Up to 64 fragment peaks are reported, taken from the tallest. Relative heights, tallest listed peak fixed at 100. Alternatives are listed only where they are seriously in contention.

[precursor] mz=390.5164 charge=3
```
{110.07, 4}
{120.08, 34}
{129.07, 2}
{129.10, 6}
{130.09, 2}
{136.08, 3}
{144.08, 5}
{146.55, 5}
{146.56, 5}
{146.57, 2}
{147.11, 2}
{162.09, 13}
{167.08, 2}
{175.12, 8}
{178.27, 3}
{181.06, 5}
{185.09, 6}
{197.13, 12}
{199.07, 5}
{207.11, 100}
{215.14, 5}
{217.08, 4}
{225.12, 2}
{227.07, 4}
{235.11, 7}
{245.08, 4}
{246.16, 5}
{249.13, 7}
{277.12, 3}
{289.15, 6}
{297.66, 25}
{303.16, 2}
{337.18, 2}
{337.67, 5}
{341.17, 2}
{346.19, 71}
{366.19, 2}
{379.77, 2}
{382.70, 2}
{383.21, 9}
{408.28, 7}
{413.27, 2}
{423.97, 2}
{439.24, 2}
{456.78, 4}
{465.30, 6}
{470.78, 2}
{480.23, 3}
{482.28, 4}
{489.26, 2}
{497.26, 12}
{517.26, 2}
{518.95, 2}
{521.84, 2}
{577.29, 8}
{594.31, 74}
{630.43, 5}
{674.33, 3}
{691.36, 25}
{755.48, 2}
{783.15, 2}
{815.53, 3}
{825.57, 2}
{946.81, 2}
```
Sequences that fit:
1) SFEDPPNHAR (confidence 0.99)
Modified residues: none | Theoretical neutral mass: 1168.5261 Da | Precursor error: +1.1 ppm | Share of listed intensity explained: 74% | Bond coverage: 7 of 9 | Protein's organism: Homo sapiens | Order not fixed by the main ion series: S1-F2, E3-D4
Peak annotations: 110.07 H immonium, 120.08 F immonium, 175.12 y1, 207.11 a2, 217.08 internal ED-CO, 227.07 internal ED-H2O, 235.11 b2, 245.08 internal ED, 246.16 y2, 249.13 internal FE-CO, 277.12 internal FE, 289.15 y5-NH3(2+), 297.66 y5(2+), 337.67 y6-NH3(2+), 346.19 y6(2+), 366.19 y3-NH3, 383.21 y3, 480.23 y4-NH3, 497.26 y4, 577.29 y5-NH3, 594.31 y5, 674.33 y6-NH3, 691.36 y6

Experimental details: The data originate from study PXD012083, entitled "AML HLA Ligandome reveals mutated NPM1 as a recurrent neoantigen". Source organism: Homo sapiens. Sample details: clinical group: acute myeloid leukemia; extract: HLA-bound peptides (immunoprecipitation). Digestion enzyme: none used. For these spectra the fragmentation method was HCD.